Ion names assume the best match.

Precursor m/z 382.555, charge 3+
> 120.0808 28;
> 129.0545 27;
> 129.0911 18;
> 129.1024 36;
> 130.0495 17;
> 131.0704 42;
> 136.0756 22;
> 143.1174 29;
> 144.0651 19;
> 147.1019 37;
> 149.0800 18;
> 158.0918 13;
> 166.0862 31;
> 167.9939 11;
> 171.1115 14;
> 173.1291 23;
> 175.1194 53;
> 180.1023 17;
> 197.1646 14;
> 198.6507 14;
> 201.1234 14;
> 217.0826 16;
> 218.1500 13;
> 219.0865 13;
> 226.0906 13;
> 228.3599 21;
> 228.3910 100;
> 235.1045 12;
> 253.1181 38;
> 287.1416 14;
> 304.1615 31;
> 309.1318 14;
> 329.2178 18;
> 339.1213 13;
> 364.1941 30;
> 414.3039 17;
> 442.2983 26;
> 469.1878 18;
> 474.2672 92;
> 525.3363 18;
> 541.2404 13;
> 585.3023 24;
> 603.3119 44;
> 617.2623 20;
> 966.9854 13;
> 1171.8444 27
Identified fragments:
175.1194	y1 +R
304.1615	y2 +E
474.2672	y4 +GI
603.3119	y5 +E
329.2178	b3 +KIS
442.2983	b4 +I
158.0918	y1-NH3
585.3023	y5-H2O
525.3363	b5-H2O
Ranked matches:
1. KISITEGIER (99%)
Chemical formula: C49H88N14O17 | Cleavage: one end was not made by the enzyme | Residues whose order the peaks leave open: K1-S3, G7-I8

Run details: Species in the dataset: Homo sapiens and Mus musculus. Conditions of this sample: material: differentiated dopaminergic neurons. The protein sample was treated with trypsin for digestion. The instrument in this experiment was Orbitrap Exploris 480; ions were fragmented by HCD.